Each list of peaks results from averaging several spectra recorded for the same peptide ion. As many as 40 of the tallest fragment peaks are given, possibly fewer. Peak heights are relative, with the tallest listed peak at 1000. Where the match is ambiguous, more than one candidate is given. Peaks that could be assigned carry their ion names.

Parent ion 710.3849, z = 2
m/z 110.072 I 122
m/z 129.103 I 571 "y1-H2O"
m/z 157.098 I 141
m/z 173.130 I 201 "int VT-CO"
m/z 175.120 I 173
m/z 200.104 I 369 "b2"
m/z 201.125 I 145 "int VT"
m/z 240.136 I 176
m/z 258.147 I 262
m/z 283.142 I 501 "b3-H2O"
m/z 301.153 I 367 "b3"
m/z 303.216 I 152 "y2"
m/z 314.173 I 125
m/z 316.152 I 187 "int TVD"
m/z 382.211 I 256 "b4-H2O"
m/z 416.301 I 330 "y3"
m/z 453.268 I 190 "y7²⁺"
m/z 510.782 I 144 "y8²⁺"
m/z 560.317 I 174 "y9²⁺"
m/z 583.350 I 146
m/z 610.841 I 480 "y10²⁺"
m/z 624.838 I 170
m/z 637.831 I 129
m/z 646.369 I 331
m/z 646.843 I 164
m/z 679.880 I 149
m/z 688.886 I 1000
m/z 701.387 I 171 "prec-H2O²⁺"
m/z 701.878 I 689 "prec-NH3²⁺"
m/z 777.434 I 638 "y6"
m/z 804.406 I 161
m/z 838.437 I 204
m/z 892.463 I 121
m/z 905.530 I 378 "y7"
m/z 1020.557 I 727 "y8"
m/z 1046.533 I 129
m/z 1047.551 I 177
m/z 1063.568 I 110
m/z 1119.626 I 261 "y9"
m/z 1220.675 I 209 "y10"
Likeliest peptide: (+43.01)-GVTVDKMTELRK (secure)
Modified residues: carbamylation on the N-terminus
Monoisotopic mass: 1418.7551 Da
Explained intensity: 64%
Backbone bonds with an ion: 7 of 11
Source protein: Large ribosomal subunit protein uL10 (rplJ, P0A7J3)
Taxon: Escherichia coli
Order not shown by the fragments: G1-V2, M7-E9, R11-K12

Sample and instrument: The analysed material came from Escherichia coli. Fragmentation used: HCD.